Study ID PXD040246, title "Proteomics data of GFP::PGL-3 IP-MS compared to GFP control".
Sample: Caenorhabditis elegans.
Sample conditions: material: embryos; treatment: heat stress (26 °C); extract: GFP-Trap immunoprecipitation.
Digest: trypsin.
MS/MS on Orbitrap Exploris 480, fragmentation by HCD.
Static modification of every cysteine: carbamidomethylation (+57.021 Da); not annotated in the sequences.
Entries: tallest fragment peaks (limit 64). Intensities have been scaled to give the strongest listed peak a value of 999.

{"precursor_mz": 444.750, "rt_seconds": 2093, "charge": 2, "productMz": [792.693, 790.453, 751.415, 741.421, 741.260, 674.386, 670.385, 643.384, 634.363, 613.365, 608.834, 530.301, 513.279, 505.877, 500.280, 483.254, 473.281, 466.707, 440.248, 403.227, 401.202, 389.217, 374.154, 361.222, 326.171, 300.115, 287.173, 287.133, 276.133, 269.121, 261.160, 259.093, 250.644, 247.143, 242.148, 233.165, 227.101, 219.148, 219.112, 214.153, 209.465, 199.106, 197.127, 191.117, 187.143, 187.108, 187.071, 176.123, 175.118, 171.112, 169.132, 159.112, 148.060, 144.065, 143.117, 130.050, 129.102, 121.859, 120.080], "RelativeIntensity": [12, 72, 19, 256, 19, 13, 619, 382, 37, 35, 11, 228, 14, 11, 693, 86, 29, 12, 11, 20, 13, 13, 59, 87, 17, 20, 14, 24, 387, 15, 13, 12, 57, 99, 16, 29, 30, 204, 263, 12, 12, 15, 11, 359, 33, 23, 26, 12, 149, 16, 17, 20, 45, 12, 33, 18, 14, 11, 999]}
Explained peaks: imm(F) at 120.080; GL-CO internal at 143.117; PV-CO internal at 169.132; GL internal at 171.112; y1 at 175.118; y1 iso1 at 176.123; a2 at 191.117; PV internal at 197.127; b2 at 219.112; AGL internal at 242.148; y4 2+ at 250.644; b3 at 276.133; y2-NH3 at 287.133; PVE internal at 326.171; a4 at 361.222; b4 at 389.217; y3 at 403.227; y4-NH3 at 483.254; y4 at 500.280; y5 at 613.365; y6 at 670.385; y7 at 741.421
Top hit: FAGLPVER
Match probability: 99%
Mods: none | Matched intensity: 72% | Backbone bonds with an ion: 6 of 7 | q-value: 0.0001 | From protein: Nuclear RNA export factor 1 (nxf-1, Q9XVS7)